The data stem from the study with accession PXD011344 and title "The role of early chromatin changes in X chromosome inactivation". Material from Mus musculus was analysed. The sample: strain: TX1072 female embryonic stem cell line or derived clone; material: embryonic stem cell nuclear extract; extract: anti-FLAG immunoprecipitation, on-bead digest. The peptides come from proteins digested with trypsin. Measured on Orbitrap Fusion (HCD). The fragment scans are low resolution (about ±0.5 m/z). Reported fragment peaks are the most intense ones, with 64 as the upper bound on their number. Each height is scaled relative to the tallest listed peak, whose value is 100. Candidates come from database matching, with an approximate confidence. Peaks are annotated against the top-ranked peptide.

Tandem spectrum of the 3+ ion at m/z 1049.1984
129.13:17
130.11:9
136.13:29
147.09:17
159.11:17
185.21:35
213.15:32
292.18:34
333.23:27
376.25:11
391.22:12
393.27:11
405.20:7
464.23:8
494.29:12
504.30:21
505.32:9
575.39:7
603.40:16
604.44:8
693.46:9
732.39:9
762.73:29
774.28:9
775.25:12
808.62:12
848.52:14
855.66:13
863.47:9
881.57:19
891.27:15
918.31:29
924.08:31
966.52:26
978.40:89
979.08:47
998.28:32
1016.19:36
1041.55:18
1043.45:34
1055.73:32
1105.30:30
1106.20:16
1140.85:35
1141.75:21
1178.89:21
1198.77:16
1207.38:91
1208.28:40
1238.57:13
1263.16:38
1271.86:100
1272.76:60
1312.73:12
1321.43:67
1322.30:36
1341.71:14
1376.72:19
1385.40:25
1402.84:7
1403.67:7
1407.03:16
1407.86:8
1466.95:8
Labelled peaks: 147.09 (y1) | 333.23 (y2) | 464.23 (y3) | 863.47 (y7) | 978.40 (y8) | 762.73 (y12^2) | 998.28 (y16^2) | 1055.73 (y17^2) | 1105.30 (y18^2) | 1178.89 (y19^2) | 1207.38 (y20^2) | 1271.86 (y21^2) | 1321.43 (y22^2) | 1385.40 (y23^2) | 924.08 (y23^3) | 1466.95 (y24^2) | 1016.19 (y25^3) | 213.15 (b2) | 376.25 (b3) | 504.30 (b4) | 603.40 (b5) | 732.39 (b6) | 1407.03 (b24^2) | 129.13 (y1-H2O) | 185.21 (a2) | 575.39 (a5) | 136.13 (immonium Y) | 159.11 (immonium W) | 505.32 (b4 13C) | 604.44 (b5 13C)
Best candidate: VLYQVEGFVDKNNDLLYRDLSQAMWK isolated at M+1 [about even, 55%] / VLYQVEGFVDKN(deam)NDLLYRDLSQAMWK [less likely, 15%] / VLYQVEGFVDKNN(deam)DLLYRDLSQAMWK [less likely, 15%]
Protein match: Unconventional myosin-Ib (Myo1b, P46735)